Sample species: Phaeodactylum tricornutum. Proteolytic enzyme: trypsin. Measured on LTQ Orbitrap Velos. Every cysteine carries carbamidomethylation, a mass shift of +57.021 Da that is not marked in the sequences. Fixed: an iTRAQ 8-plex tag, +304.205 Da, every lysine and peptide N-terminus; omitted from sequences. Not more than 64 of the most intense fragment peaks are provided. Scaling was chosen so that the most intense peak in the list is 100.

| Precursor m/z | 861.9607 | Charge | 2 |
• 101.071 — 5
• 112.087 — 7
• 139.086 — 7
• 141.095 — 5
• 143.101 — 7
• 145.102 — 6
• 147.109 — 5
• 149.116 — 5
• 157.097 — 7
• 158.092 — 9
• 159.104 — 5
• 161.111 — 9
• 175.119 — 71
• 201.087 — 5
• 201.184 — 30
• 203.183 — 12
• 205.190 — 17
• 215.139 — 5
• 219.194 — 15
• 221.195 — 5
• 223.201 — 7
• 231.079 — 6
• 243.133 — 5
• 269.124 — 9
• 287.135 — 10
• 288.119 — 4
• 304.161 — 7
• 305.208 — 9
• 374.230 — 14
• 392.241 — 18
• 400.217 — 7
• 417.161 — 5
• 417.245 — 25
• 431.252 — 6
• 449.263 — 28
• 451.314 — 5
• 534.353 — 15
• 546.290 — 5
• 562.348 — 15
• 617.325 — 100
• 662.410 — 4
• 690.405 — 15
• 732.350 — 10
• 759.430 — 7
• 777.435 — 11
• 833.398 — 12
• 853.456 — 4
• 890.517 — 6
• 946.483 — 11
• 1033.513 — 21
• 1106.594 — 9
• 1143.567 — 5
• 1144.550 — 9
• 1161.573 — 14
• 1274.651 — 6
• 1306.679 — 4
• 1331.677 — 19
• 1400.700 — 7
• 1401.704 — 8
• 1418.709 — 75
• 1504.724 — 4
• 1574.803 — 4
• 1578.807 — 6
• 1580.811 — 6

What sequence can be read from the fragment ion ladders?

The precursor's neutral mass is 1721.907 Da, given m/z 861.9607 and charge 2+.

y ions: C-terminus first, starting mass water plus a proton (19.018):
y1 175.119: +156.101 = R
y2 304.161: +129.042 = E
y3 417.245: +113.084 = L/I
y4 546.290: +129.045 = E
y5 617.325: +71.035 = A
y6 732.350: +115.025 = D
y7 833.398: +101.048 = T
y8 946.483: +113.085 = L/I
y9 1033.513: +87.030 = S
y10 1161.573: +128.060 = Q
y11 1274.651: +113.078 = L/I
y12 1331.677: +57.026 = G
Spacing between the final y ion and MH+: 391.24 = S with the terminal +304.21

Reading the b ions from the N-terminus, with a proton (1.007) as the start:
b1 392.241: +391.234 = S with the terminal +304.21
b2 449.263: +57.022 = G
b3 562.348: +113.085 = L/I
b4 690.405: +128.057 = Q
b5 777.435: +87.030 = S
b6 890.517: +113.082 = L/I
b8 1106.594: +216.077 = a gap that may be D + T, or E + S (this step gives no order)
b10 1306.679: +200.085 = a gap that may be A + E (this step gives no order)
Step from the last b ion to MH+ less water: 398.22 = residues left unassigned

The spectrum matches SGLQSLTDAELER, whose calculated mass is 1721.910 Da. The mass differences alone cannot distinguish L from I.

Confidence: confident, 99%
What each peak is: 101.07 (Imm-Q), 112.09 (Imm-R-NH3), 158.09 (y1-NH3), 175.12 (y1), 201.09 (AE internal), 215.14 (LT internal), 243.13 (EL internal), 287.14 (y2-NH3), 288.12 (TDA internal), 304.16 (y2), 392.24 (b1), 400.22 (y3-NH3), 417.16 (TDAE internal), 417.25 (y3), 431.25 (b2-H2O), 449.26 (b2), 534.35 (a3), 546.29 (y4), 562.35 (b3), 617.33 (y5), 662.41 (a4), 690.41 (b4), 732.35 (y6), 759.43 (b5-H2O), 777.44 (b5), 833.40 (y7), 853.46 (precursor-NH3++), 890.52 (b6), 946.48 (y8), 1033.51 (y9), 1106.59 (b8), 1143.57 (y10-H2O), 1144.55 (y10-NH3), 1161.57 (y10), 1274.65 (y11), 1306.68 (b10), 1331.68 (y12)